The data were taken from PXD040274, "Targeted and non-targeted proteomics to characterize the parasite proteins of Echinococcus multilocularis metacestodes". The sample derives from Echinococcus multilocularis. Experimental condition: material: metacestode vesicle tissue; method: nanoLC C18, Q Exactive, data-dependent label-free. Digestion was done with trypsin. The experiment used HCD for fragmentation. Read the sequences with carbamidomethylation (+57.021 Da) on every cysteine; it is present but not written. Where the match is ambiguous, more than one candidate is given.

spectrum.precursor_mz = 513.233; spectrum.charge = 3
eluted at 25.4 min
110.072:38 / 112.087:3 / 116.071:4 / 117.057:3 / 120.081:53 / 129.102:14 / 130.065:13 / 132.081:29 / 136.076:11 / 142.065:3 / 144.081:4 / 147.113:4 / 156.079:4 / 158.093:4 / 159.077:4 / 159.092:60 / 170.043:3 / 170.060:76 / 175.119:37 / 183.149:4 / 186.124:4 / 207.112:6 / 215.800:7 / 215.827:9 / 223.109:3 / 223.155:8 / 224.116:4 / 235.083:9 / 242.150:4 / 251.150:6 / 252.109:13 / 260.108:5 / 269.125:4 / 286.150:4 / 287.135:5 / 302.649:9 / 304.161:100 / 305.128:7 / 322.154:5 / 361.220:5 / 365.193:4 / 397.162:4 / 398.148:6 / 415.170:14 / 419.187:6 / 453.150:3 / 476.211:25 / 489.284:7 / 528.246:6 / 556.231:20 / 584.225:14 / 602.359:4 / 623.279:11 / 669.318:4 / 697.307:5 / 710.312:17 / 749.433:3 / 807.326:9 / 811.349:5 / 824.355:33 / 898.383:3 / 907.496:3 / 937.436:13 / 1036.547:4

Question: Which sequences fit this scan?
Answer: WYNHINSFGDER
Certainty: 99%

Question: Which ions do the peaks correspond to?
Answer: 110.072: imm. H | 112.087: imm. R-NH3 | 120.081: imm. F | 136.076: imm. Y | 158.093: y(1)-NH3+ | 159.092: imm. W | 175.119: y(1)+ | 223.155: int HI-CO | 224.116: int NH-CO | 251.150: int HI | 252.109: int NH | 286.150: y(2)-H2O+ | 287.135: y(2)-NH3+ | 304.161: y(2)+ | 322.154: a(2)+ | 365.193: int NHI | 415.170: int YNH | 419.187: y(3)+ | 476.211: y(4)+ | 584.225: b(4)-NH3+ | 623.279: y(5)+ | 697.307: b(5)-NH3+ | 710.312: y(6)+ | 807.326: y(7)-NH3+ | 811.349: b(6)-NH3+ | 824.355: y(7)+ | 898.383: b(7)-NH3+ | 937.436: y(8)+

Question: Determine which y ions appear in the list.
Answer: y1, y2, y3, y4, y5, y6, y7 and y8.

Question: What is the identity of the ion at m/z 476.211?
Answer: The peak at m/z 476.211 comes from y(4)+, that is, the last 4 residues (GDER), charge 1+.

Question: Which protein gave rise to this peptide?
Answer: Elongation factor 1 beta (EmuJ_000954000, A0A068YBB9), residues 55 to 66.